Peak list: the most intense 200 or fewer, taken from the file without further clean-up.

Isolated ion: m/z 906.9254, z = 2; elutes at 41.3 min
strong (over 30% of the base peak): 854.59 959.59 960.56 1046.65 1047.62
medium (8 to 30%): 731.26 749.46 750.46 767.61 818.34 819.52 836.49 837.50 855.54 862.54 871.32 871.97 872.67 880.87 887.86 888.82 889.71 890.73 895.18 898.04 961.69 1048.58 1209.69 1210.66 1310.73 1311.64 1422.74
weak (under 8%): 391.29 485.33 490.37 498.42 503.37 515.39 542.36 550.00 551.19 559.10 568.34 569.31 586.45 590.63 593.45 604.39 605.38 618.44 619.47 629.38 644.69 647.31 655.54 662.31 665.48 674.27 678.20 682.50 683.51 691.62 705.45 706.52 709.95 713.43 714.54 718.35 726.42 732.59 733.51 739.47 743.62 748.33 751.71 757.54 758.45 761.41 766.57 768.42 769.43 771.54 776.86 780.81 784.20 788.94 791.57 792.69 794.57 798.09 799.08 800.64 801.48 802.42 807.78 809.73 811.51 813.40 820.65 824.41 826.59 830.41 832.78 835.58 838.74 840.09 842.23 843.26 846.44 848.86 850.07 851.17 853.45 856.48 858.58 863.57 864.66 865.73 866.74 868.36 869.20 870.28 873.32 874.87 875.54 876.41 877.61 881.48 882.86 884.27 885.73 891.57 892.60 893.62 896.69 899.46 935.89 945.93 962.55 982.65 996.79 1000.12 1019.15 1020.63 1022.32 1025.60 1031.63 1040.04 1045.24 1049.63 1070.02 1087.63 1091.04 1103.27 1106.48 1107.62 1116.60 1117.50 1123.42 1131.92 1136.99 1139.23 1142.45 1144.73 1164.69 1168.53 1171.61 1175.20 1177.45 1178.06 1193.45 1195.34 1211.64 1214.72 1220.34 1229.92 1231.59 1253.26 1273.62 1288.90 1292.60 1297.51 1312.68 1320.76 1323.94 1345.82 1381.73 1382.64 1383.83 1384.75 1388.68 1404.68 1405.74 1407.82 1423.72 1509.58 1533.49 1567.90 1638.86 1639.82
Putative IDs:
1. SSSGLATYSPPM(+15.99)GAVSER (prob. 0.99)
Molecular formula: C75H121N21O29S
Mass error: +0.1 ppm
Intensity explained: 42%
Bond coverage: 9 of 17
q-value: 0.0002
Species: Mus musculus
Neutral mass: 1811.836 Da
Order not shown by the fragments: S1-L5, P11-M12, G13-A14, S16-R18
Annotation: 391.29 is y3; 490.37 is y4; 618.44 is y6; 862.54 is y8; 959.59 is y9; 1046.65 is y10; 1209.69 is y11; 1310.73 is y12; 1381.73 is y13; 503.37 is b6; 604.39 is b7; 854.59 is b9; 1422.74 is b15; 485.33 is b6-H2O; 586.45 is b7-H2O; 749.46 is b8-H2O; 836.49 is b9-H2O; 767.61 is b8 or y15-H2O++; 898.04 is parent-H2O++; 605.38 is b7 M+1; 750.46 is b8-H2O M+1; 837.50 is b9-H2O M+1; 960.56 is y9 M+1; 1047.62 is y10 M+1; 1210.66 is y11 M+1; 1311.64 is y12 M+1; 1382.64 is y13 M+1; 1423.72 is b15 M+1

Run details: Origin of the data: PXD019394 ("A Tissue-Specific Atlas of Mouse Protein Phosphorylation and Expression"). Species sampled: Mus musculus. Sample conditions: run type: fraction series; material: brain; extract: whole proteome, in-gel tryptic digest; fraction: 2. Cleavage enzyme: trypsin. Acquisition details: instrument LTQ Orbitrap, fragmentation CID. Fragment tolerance: 0.5 m/z.